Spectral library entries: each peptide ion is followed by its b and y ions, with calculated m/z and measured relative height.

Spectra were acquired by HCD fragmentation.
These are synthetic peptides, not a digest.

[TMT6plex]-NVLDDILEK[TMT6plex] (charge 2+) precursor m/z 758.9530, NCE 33
344.213	79	b1
376.276	100	y1
443.282	84	b2
505.318	41	y2
556.366	35	b3
618.402	36	y3
671.393	71	b4
731.486	54	y4
786.419	59	b5
846.513	36	y5
899.504	15	b6
961.540	16	y6
1012.588	10	b7
1074.624	19	y7
1141.630	11	b8
1173.693	7	y8

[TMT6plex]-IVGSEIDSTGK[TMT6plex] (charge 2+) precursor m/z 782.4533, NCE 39
343.254	100	b1
376.276	17	y1
433.297	29	y2
442.323	39	b2
499.344	14	b3
534.345	14	y3
586.376	11	b4
621.377	56	y4
715.419	24	b5
736.404	19	y5
828.503	7	b6
849.488	11	y6
943.530	24	b7
978.531	5	y7
1030.562	4	b8
1065.562	6	y8
1122.584	18	y9
1131.609	2	b9
1188.631	2	b10
1221.652	20	y10

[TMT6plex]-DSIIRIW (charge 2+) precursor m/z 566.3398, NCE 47
205.097	16	y1
318.181	9	y2
345.197	31	b1
407.753	13	b5^2
432.229	82	b2
474.282	8	y3
545.313	100	b3
587.366	5	y4
658.397	31	b4
700.450	5	y5
787.482	38	y6